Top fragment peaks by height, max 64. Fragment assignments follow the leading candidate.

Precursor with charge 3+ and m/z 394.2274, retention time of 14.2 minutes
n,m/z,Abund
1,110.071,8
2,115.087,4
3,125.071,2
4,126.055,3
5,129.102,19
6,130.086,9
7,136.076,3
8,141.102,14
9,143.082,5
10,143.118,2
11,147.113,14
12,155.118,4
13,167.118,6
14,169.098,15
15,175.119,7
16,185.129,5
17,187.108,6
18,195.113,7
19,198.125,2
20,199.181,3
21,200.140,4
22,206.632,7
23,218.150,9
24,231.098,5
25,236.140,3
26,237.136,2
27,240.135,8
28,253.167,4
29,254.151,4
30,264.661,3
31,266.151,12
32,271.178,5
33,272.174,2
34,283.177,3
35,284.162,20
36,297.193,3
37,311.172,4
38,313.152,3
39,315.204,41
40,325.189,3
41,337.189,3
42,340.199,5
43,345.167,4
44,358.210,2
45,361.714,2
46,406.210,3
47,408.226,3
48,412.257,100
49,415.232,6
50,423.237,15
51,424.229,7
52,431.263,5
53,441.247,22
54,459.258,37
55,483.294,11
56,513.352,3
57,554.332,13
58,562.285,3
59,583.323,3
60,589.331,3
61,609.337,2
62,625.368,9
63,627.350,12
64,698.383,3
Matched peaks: 147.11 y1 +K | 218.15 y2 +A | 315.20 y3 +P | 412.26 y4 +P | 206.63 y4(2+) | 483.29 y5 +A | 554.33 y6 +A | 625.37 y7 +A | 361.71 y8(2+) +P | 200.14 b2 +KA | 271.18 b3 +A | 358.21 b4 +S | 459.26 b5 +T | 627.35 b7 +PA | 698.38 b8 +A | 129.10 y1-H2O | 130.09 y1-NH3 | 297.19 y3-H2O | 253.17 b3-H2O | 254.15 b3-NH3 | 340.20 b4-H2O | 441.25 b5-H2O | 609.34 b7-H2O | 431.26 a5 | 115.09 internal AA-CO | 141.10 internal PA-CO | 143.08 internal AA | 167.12 internal PP-CO | 169.10 internal PA | 195.11 internal PP | 240.14 internal PAA | 266.15 internal APP | 311.17 internal PAAA | 337.19 internal AAPP | 408.23 internal PAAAP
Suggested sequence: KAASTPAAAPPAK, probability 0.99
Mods: none
Formula: C52H89N15O16
Monoisotopic mass: 1179.6612 Da
Mass error: -0.7 ppm
From protein: Large ribosomal subunit protein eL22 (RpL22, P50887)
Protein positions: 119-131
Precursor neutral mass: 1179.660 Da

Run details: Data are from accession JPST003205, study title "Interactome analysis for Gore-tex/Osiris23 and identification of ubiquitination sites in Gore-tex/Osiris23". Sampled organism(s): Drosophila melanogaster. Recorded for this sample: strain: Schneider 2 (S2) cells; material: cultured cells; medium: Sf-900II serum-free medium. Proteolysis was carried out with trypsin.